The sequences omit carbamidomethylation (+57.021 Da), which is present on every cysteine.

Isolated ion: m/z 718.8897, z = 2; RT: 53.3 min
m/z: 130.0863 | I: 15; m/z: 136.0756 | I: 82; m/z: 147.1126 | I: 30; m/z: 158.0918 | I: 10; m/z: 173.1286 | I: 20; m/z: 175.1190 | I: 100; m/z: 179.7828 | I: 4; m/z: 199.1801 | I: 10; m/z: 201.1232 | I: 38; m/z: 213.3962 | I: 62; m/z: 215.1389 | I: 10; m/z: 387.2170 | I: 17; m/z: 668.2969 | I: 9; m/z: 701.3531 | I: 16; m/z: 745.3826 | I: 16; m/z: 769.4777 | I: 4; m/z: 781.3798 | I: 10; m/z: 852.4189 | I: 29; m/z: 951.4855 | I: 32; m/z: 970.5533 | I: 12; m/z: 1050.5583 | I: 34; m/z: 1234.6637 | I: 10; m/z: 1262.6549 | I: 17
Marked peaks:
175.1190	y(1) +R
668.2969	y(6)
781.3798	y(7) +L
852.4189	y(8) +A
951.4855	y(9) +V
1050.5583	y(10) +V
387.2170	b(3) +VMR
769.4777	b(7)
970.5533	b(10) +SGG
1262.6549	b(12) +YE
158.0918	y(1)-NH3
1234.6637	a(12)
173.1286	int(LS-CO)
201.1232	int(LS)
136.0756	imm(Y)
ID: VMRVVALSGGYER - 99%
Theoretical neutral mass: 1435.7606 Da
Mass error: +3.0 ppm
Share of listed intensity explained: 72%
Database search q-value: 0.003
Order not fixed by the main ion series: V1-R3, S8-G10, Y11-E12

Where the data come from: Proteolytic enzyme: trypsin. For these measurements the instrument was Q Exactive.